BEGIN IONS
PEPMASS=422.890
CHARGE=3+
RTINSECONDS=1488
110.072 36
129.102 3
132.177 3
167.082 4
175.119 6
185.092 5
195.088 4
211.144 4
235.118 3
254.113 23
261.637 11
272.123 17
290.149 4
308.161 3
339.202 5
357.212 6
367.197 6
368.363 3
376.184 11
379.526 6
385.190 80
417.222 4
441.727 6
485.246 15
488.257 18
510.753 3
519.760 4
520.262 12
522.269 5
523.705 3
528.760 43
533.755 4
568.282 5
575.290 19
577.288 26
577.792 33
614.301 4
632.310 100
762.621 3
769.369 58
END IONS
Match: IPSSIHGSANQR (0.99)
Calculated mass: 1265.6476 Da; Intensity explained: 88%; Species: Homo sapiens; Neutral mass: 1265.648 Da; Residues the ladder does not order: N10-Q11
Ion assignments: y1 175.12; y3 417.22; y4 488.26; y5 575.29; y6 632.31; y7 769.37; y7++ 385.19; y8++ 441.73; y9++ 485.25; y10++ 528.76; y11++ 577.29; b2 211.14; y6-H2O 614.30; y7-H2O++ 376.18; y10-H2O++ 519.76; y11-H2O++ 568.28; b4-H2O 367.20; internal PS-H2O 167.08; internal PS 185.09; internal HG 195.09; internal PSS-H2O 254.11; internal PSS 272.12; internal PSSIH 522.27; imm H 110.07; y11++ isotope 577.79

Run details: This sample is of Homo sapiens origin. Fragmentation was done with HCD.